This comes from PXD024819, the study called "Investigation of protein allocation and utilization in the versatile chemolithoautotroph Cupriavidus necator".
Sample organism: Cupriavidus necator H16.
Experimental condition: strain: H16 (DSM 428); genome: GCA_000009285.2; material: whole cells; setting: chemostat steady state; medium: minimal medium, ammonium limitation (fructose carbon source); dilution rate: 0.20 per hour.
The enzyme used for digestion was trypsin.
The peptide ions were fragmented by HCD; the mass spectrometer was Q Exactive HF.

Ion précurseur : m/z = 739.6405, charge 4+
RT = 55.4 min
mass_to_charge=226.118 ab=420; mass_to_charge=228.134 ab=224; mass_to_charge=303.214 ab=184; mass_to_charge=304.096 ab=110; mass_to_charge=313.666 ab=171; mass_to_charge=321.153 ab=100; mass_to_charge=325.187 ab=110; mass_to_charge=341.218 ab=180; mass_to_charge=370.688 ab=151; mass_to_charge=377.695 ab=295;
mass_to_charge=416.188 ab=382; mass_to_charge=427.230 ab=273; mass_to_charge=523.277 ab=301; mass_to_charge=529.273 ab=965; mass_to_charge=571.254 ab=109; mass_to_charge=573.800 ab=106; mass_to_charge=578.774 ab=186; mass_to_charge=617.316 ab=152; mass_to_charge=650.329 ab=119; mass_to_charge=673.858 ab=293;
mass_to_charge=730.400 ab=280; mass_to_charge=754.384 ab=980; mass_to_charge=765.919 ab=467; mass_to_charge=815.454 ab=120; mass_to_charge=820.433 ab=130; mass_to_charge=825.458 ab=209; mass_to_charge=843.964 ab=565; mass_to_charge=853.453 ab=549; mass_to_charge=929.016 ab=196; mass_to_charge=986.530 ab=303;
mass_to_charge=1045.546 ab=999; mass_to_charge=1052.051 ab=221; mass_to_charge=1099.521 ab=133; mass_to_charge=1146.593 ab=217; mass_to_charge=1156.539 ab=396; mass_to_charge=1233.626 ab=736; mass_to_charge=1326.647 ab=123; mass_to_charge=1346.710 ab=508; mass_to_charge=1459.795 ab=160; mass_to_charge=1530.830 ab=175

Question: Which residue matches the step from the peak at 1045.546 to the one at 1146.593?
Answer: The separation is 101.047, consistent with threonine (T) at residue mass 101.048.

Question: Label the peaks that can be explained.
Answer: 226.118 int PQ; 228.134 int QV; 303.214 y2; 304.096 int MN[+0.9840]G; 313.666 b6^2; 325.187 int PQV; 341.218 int LGVA; 377.695 b7^2; 416.188 b4; 427.230 b8^2; 523.277 y9^2; 529.273 b5; 571.254 int PQVMN[+0.9840]; 573.800 y10^2; 578.774 b11^2; 617.316 y11^2; 650.329 y5; 673.858 y12^2; 730.400 y13^2; 754.384 b7; 765.919 y14^2; 815.454 y15^2; 820.433 y7; 825.458 a8; 843.964 y16^2; 853.453 b8; 929.016 y18^2; 986.530 y19^2; 1045.546 y9; 1052.051 y20^2; 1099.521 b10; 1146.593 y10; 1156.539 b11; 1233.626 y11; 1326.647 b13; 1346.710 y12; 1459.795 y13; 1530.830 y14

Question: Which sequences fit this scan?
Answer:
  GRSDIPQVMN[+0.9840]GLGVAIISTPQGLMTDRK - 99%

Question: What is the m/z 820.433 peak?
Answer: m/z 820.433, ion y7, the last 7 residues (GLMTDRK), charge 1+.

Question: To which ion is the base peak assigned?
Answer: m/z 1045.546 represents y9, namely the last 9 residues (PQGLMTDRK), charge 1+.

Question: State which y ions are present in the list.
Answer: y2, y5, y7, y9, y10, y11, y12, y13, y14, y15, y16, y18, y19 and y20.

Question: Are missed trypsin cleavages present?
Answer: 2; cleavage was missed after R2 and R27.